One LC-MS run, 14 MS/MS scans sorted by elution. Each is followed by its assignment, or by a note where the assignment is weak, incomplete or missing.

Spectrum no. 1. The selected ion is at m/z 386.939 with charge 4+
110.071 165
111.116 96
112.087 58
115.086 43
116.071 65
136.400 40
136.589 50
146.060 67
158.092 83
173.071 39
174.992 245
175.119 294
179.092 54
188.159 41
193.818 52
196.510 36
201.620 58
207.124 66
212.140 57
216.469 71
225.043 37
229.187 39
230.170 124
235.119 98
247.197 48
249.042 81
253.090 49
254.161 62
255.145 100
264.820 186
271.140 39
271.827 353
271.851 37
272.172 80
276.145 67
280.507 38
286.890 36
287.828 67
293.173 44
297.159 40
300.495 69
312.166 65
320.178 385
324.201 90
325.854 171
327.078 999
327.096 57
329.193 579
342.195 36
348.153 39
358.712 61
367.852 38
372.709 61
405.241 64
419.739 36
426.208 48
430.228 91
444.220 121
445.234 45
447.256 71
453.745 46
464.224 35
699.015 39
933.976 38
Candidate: no reliable match

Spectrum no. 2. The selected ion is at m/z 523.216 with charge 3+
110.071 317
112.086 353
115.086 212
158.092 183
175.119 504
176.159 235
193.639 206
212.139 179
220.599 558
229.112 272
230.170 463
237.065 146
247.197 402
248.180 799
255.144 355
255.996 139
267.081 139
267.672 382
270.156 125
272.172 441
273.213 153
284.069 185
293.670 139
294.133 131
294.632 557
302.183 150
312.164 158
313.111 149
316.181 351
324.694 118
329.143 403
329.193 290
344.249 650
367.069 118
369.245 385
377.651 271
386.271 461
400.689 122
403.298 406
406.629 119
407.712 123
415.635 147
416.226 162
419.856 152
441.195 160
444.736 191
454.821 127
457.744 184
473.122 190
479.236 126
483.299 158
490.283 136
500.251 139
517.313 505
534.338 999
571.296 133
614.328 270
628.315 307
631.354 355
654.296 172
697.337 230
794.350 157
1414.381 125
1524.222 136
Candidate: unassigned

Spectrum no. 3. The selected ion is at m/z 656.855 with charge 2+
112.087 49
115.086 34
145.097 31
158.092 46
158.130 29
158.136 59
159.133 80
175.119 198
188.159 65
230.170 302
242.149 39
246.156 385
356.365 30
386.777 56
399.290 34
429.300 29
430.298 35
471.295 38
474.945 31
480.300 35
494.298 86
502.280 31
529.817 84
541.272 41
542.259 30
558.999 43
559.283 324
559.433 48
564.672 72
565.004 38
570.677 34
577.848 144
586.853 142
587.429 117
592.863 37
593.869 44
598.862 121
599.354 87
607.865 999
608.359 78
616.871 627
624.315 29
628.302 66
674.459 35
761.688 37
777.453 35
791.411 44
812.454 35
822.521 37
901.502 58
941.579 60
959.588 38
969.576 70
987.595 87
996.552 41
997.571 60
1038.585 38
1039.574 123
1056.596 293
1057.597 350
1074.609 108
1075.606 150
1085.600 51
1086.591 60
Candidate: [+229.1629]-K[+229.1629]S[+79.9663]PSEAR (confidence 55%); [+229.1629]-K[+229.1629]SPS[+79.9663]EAR (confidence 5%); other (confidence 40%)
Annotated peaks, assuming the first: 112.087 is R-NH3 immonium | 158.092 is y_1-NH3+ | 175.119 is y_1+ | 230.170 is tag ion | 246.156 is y_2+ | 541.272 is y_5-H2O+ | 542.259 is y_5-NH3+ | 559.283 is y_5+ | 559.433 is a_1+ | 587.429 is b_1+ | 607.865 is prec-H3PO4++ | 628.302 is y_6-H3PO4+ | 969.576 is b_5-H3PO4+

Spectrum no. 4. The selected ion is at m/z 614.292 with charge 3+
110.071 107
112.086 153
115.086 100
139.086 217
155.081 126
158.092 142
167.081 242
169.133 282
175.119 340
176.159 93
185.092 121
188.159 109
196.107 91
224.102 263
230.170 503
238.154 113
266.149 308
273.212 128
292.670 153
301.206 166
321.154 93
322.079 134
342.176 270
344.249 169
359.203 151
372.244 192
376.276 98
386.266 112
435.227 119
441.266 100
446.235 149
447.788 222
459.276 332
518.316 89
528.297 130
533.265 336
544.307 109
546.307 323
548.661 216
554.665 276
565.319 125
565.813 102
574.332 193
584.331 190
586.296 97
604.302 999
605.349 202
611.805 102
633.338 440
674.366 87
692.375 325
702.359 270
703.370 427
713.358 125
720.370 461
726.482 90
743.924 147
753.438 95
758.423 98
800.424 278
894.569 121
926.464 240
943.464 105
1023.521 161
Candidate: [+229.1629]-AASSSSPGS[+79.9663]PVASSPSR (confidence 99%)
Mods: a TMT 6/10/11-plex tag on the N-terminus and phosphorylation on S9 | Intensity explained: 63% | Bonds covered: 13 of 16 | Order not shown by the fragments: P7-S9, P15-S16
Annotated peaks: 112.086 is R-NH3 immonium | 155.081 is internal PG | 158.092 is y_1-NH3+ | 167.081 is internal SP-H2O | 175.119 is y_1+ | 185.092 is internal SP | 230.170 is tag ion | 273.212 is a_1+ | 301.206 is b_1+ | 322.079 is internal PGS[+79.9663] | 342.176 is y_3-NH3+ | 344.249 is a_2+ | 359.203 is y_3+ | 372.244 is b_2+ | 435.227 is y_9-H3PO4++ | 441.266 is b_3-H2O+ | 446.235 is y_4+ | 459.276 is b_3+ | 528.297 is b_4-H2O+ | 533.265 is y_5+ | 546.307 is b_4+ | 586.296 is y_6-H2O+ | 604.302 is y_6+ | 633.338 is b_5+ | 692.375 is a_6+ | 702.359 is b_6-H2O+ | 703.370 is y_7+ | 720.370 is b_6+ | 800.424 is y_8+ | 926.464 is y_10-H3PO4+ | 943.464 is b_9-H3PO4+ | 1023.521 is y_11-H3PO4+

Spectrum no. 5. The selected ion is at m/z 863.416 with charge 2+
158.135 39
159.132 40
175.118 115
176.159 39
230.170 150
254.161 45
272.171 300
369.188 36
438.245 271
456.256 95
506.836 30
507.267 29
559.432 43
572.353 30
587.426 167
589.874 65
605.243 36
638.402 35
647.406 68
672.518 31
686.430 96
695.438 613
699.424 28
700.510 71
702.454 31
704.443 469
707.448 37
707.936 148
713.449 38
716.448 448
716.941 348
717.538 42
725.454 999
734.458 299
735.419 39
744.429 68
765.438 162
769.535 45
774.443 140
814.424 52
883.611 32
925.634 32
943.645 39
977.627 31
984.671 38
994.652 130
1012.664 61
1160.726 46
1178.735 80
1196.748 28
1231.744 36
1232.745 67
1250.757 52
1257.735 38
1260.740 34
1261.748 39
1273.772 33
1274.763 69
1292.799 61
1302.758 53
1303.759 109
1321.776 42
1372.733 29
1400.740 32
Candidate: not identified

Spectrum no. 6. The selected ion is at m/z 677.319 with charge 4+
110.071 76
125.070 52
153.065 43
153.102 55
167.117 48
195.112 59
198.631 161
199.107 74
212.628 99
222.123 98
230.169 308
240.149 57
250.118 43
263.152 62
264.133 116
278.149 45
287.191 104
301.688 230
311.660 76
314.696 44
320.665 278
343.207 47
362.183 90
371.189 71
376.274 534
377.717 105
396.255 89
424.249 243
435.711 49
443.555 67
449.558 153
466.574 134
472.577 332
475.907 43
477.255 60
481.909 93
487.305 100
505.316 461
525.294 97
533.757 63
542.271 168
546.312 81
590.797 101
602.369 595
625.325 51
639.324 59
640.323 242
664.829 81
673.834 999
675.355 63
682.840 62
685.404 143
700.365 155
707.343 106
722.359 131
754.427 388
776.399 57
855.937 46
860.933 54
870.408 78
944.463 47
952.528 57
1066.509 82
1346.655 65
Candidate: [+229.1629]-GHTDTEGRPPS[+79.9663]PPPTST[+79.9663]PEK[+229.1629] (confidence 90%); [+229.1629]-GHTDTEGRPPS[+79.9663]PPPT[+79.9663]STPEK[+229.1629] (confidence 5%)
Mods: a TMT 6/10/11-plex tag on the N-terminus, phosphorylation on S11, phosphorylation on T17 and a TMT 6/10/11-plex tag on K20 | Intensity explained: 67% | Bonds covered: 12 of 19 | Order not shown by the fragments: G7-R8, S11-T17
Annotated peaks, assuming the first: 110.071 is H immonium | 167.117 is internal PP-CO | 195.112 is internal PP | 199.107 is internal PT | 212.628 is b_2++ | 230.169 is tag ion | 263.152 is b_3++ | 287.191 is b_1+ | 301.688 is y_3++ | 311.660 is b_4-H2O++ | 320.665 is b_4++ | 343.207 is y_4-H3PO4++ | 362.183 is b_5-H2O++ | 371.189 is b_5++ | 376.274 is y_1+ | 396.255 is a_2+ | 424.249 is b_2+ | 435.711 is b_6++ | 487.305 is y_2-H2O+ | 505.316 is y_2+ | 525.294 is b_3+ | 533.757 is b_8-NH3++ | 542.271 is b_8++ | 590.797 is b_9++ | 602.369 is y_3+ | 639.324 is b_10++ | 640.323 is b_4+ | 673.834 is b_11-H3PO4++ | 685.404 is y_4-H3PO4+ | 722.359 is b_12-H3PO4++ | 870.408 is b_6+ | 1066.509 is b_8-NH3+ | 1346.655 is b_11-H3PO4+

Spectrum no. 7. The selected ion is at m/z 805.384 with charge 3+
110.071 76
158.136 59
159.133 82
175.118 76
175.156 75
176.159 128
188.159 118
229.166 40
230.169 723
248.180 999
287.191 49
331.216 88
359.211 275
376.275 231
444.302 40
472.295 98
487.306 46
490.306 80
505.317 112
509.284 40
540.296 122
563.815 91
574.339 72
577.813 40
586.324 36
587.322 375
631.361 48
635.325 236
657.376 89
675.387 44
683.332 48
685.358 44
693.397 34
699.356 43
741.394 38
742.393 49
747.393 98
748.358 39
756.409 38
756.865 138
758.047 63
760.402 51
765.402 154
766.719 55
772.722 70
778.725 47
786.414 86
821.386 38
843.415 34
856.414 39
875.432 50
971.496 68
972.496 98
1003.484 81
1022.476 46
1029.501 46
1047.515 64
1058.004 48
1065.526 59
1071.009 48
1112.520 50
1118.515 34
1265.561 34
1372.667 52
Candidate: no reliable match

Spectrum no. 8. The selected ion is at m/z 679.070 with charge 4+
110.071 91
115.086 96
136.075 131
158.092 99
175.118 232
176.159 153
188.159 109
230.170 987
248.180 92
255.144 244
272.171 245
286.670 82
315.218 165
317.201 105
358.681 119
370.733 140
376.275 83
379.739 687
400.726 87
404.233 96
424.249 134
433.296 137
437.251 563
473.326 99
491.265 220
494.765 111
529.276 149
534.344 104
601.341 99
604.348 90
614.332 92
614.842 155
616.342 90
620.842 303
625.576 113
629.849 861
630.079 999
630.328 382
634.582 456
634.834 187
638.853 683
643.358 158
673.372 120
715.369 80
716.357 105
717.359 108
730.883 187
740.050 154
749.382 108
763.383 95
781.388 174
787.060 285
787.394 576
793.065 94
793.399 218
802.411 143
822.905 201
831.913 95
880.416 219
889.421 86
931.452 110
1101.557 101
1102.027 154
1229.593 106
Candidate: [+229.1629]-SSSIS[+79.9663]EEK[+229.1629]GDS[+79.9663]DDEK[+229.1629]PR (confidence 99%)
Mods: a TMT 6/10/11-plex tag on the N-terminus, phosphorylation on S5, a TMT 6/10/11-plex tag on K8, phosphorylation on S11 and a TMT 6/10/11-plex tag on K15 | Intensity explained: 36% | Bonds covered: 10 of 16 | Order not shown by the fragments: S5-S11
Annotated peaks: 158.092 is y_1-NH3+ | 175.118 is y_1+ | 230.170 is tag ion | 255.144 is y_2-NH3+ | 272.171 is y_2+ | 315.218 is y_3++ | 317.201 is b_1+ | 370.733 is y_4-H2O++ | 379.739 is y_4++ | 404.233 is b_2+ | 437.251 is y_5++ | 491.265 is b_3+ | 494.765 is y_6++ | 529.276 is y_7-H3PO4++ | 604.348 is b_4+ | 673.372 is b_5-H3PO4+ | 717.359 is internal DDEK[+229.1629] | 730.883 is b_10-H3PO4++ | 802.411 is b_6-H3PO4+ | 931.452 is b_7-H3PO4+ | 1229.593 is y_9-H3PO4+

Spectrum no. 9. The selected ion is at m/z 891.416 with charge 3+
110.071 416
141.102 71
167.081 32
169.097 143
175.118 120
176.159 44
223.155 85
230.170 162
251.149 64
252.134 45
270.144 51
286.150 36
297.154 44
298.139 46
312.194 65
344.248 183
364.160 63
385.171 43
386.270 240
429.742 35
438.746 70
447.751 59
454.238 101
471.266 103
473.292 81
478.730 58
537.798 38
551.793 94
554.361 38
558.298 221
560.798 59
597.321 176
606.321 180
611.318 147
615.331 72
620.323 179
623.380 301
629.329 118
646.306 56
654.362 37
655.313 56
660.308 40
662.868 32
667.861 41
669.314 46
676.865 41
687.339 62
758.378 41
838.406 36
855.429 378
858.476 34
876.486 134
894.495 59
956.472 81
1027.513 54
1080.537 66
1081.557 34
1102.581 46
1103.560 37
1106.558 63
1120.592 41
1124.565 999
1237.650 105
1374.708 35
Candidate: [+229.1629]-RPAS[+79.9663]PSS[+79.9663]PEHLPATPAESPAQR (confidence 65%); [+229.1629]-RPAS[+79.9663]PS[+79.9663]SPEHLPATPAESPAQR (confidence 35%)
Annotated peaks, assuming the first: 110.071 is H immonium | 141.102 is internal PA-CO | 169.097 is internal PA | 175.118 is y_1+ | 223.155 is internal HL-CO | 230.170 is tag ion | 251.149 is internal HL | 252.134 is internal PAT-H2O | 270.144 is internal PAT | 286.150 is y_2-NH3+ | 297.154 is internal PAQ | 298.139 is internal PAE | 312.194 is b_4-H3PO4++ | 364.160 is internal PEH | 385.171 is internal PAES | 386.270 is b_1+ | 454.238 is y_4-NH3+ | 471.266 is y_4+ | 554.361 is b_3+ | 558.298 is y_5+ | 623.380 is b_4-H3PO4+ | 669.314 is b_10-H3PO4++ | 687.339 is y_6+ | 758.378 is y_7+ | 838.406 is y_8-NH3+ | 855.429 is y_8+ | 956.472 is y_9+ | 1027.513 is y_10+ | 1106.558 is y_11-H2O+ | 1124.565 is y_11+ | 1237.650 is y_12+ | 1374.708 is y_13+

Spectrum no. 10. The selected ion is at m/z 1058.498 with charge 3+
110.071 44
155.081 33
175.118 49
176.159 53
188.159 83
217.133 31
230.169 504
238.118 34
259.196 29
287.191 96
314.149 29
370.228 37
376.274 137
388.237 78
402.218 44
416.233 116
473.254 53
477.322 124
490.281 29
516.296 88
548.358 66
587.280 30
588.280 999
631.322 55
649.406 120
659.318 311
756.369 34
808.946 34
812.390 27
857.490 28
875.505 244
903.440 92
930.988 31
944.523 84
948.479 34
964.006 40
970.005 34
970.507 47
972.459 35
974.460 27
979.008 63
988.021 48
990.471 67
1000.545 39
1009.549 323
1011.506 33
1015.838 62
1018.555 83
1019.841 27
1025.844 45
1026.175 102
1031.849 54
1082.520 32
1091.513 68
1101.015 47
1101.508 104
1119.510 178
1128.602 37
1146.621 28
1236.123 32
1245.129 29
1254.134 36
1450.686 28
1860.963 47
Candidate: [+229.1629]-GEGDAPFSEPGTTSTQRPSS[+79.9663]PETATK[+229.1629] (confidence 80%); other (confidence 20%)
Annotated peaks: 155.081 is internal PG | 230.169 is tag ion | 259.196 is a_1+ | 287.191 is b_1+ | 376.274 is y_1+ | 388.237 is a_2+ | 416.233 is b_2+ | 473.254 is b_3+ | 477.322 is y_2+ | 548.358 is y_3+ | 588.280 is b_4+ | 631.322 is a_5+ | 649.406 is y_4+ | 659.318 is b_5+ | 756.369 is b_6+ | 857.490 is y_6-H2O+ | 875.505 is y_6+ | 903.440 is b_7+ | 944.523 is y_7-H3PO4+ | 972.459 is b_8-H2O+ | 974.460 is b_17++ | 979.008 is y_17-H3PO4++ | 990.471 is b_8+ | 1025.844 is prec-H3PO4+++ | 1026.175 is prec-H3PO4+++ isotope | 1091.513 is a_9+ | 1101.015 is b_20-H3PO4++ | 1101.508 is b_9-H2O+ | 1119.510 is b_9+ | 1128.602 is y_9-H3PO4+

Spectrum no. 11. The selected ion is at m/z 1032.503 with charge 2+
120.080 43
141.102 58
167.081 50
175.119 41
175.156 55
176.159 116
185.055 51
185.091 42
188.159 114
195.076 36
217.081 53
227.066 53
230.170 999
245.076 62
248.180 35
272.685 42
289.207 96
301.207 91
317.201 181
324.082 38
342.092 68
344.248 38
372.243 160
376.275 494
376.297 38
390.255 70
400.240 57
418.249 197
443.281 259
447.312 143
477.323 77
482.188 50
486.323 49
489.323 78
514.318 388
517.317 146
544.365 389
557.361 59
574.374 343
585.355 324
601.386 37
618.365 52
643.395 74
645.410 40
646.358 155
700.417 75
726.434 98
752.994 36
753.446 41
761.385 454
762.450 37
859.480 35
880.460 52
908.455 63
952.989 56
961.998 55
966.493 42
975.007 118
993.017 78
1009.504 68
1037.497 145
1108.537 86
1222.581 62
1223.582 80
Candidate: [+229.1629]-STVEDFEANTS[+79.9663]PTK[+229.1629] (confidence 95%); [+229.1629]-STVEDFEANT[+79.9663]SPTK[+229.1629] (confidence 5%)
Mods: a TMT 6/10/11-plex tag on the N-terminus, phosphorylation on S11 and a TMT 6/10/11-plex tag on K14 | Intensity explained: 53% | Bonds covered: 12 of 13 | Order not shown by the fragments: T10-S11
Annotated peaks, assuming the first: 120.080 is F immonium | 230.170 is tag ion | 289.207 is a_1+ | 317.201 is b_1+ | 376.275 is y_1+ | 390.255 is a_2+ | 400.240 is b_2-H2O+ | 418.249 is b_2+ | 477.323 is y_2+ | 489.323 is a_3+ | 517.317 is b_3+ | 574.374 is y_3+ | 618.365 is a_4+ | 643.395 is y_4-H3PO4+ | 646.358 is b_4+ | 761.385 is b_5+ | 880.460 is a_6+ | 908.455 is b_6+ | 1009.504 is a_7+ | 1037.497 is b_7+ | 1108.537 is b_8+ | 1222.581 is b_9+ | 1223.582 is b_9+ isotope

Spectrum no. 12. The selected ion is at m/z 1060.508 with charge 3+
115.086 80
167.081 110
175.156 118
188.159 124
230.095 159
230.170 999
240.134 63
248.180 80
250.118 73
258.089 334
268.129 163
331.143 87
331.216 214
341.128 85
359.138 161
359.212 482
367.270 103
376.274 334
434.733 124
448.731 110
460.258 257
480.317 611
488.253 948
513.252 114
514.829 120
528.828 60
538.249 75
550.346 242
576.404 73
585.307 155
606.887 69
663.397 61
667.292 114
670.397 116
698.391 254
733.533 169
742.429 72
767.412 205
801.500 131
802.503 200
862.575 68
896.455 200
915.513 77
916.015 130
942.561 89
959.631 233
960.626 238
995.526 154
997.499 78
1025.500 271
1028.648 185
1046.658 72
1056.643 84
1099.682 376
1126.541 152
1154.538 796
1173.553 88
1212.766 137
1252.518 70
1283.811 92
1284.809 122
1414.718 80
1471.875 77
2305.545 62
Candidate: [+229.1629]-EEPLS[+79.9663]EEEPC[+57.0215]TSTAIAS[+79.9663]PEK[+229.1629]K[+229.1629] (confidence 99%)
Mods: a TMT 6/10/11-plex tag on the N-terminus, phosphorylation on S5, carbamidomethylation on C10, phosphorylation on S17, a TMT 6/10/11-plex tag on K20 and a TMT 6/10/11-plex tag on K21 | Intensity explained: 76% | Bonds covered: 9 of 20 | Order not shown by the fragments: S5-E8, P9-S17
Annotated peaks: 230.095 is internal PC[+57.0215]-CO | 230.170 is tag ion | 258.089 is internal PC[+57.0215] | 331.216 is a_1+ | 341.128 is internal PC[+57.0215]T-H2O | 359.138 is internal PC[+57.0215]T | 359.212 is b_1+ | 367.270 is y_2++ | 376.274 is y_1+ | 460.258 is a_2+ | 480.317 is y_4++ | 488.253 is b_2+ | 514.829 is y_5-H3PO4++ | 550.346 is y_6-H3PO4++ | 585.307 is b_3+ | 606.887 is y_7-H3PO4++ | 670.397 is a_4+ | 698.391 is b_4+ | 733.533 is y_2+ | 767.412 is b_5-H3PO4+ | 862.575 is y_3+ | 896.455 is b_6-H3PO4+ | 915.513 is y_13-H3PO4++ | 916.015 is y_13-H3PO4++ isotope | 959.631 is y_4+ | 960.626 is y_4+ isotope | 1025.500 is b_7-H3PO4+ | 1028.648 is y_5-H3PO4+ | 1099.682 is y_6-H3PO4+ | 1154.538 is b_8-H3PO4+ | 1212.766 is y_7-H3PO4+ | 1252.518 is b_8+ | 1283.811 is y_8-H3PO4+ | 1284.809 is y_8-H3PO4+ isotope | 1471.875 is y_10-H3PO4+

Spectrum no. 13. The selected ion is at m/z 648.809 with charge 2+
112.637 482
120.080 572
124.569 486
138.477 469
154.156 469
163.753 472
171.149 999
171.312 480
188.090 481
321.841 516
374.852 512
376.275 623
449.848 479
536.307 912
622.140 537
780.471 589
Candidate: [+42.0106]-M[+15.9949]ENSQLC[+57.0215]K[+229.1629] (confidence 65%); other (confidence 35%)
Annotated peaks: 376.275 is y_1+ | 536.307 is y_2+

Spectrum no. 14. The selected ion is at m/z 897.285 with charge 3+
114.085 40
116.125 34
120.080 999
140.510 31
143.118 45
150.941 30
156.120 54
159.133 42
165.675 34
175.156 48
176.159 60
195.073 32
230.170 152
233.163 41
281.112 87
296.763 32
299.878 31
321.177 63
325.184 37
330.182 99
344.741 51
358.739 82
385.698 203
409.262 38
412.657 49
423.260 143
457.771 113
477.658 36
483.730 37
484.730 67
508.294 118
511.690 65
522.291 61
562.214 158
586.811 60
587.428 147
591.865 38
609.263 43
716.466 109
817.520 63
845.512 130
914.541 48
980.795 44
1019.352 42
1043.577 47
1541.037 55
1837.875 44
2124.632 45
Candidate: none found

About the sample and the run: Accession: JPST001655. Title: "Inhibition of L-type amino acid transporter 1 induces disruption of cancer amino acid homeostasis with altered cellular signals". Organism: Homo sapiens. Tryptic phosphopeptides enriched by Fe(III)-IMAC, TMT 10-plex labeled, mixed, high pH C18 fractionated; nano LC-MS/MS on Q Exactive, MS2-based TMT quantitation. Digestion protease: trypsin. The instrument was Q Exactive.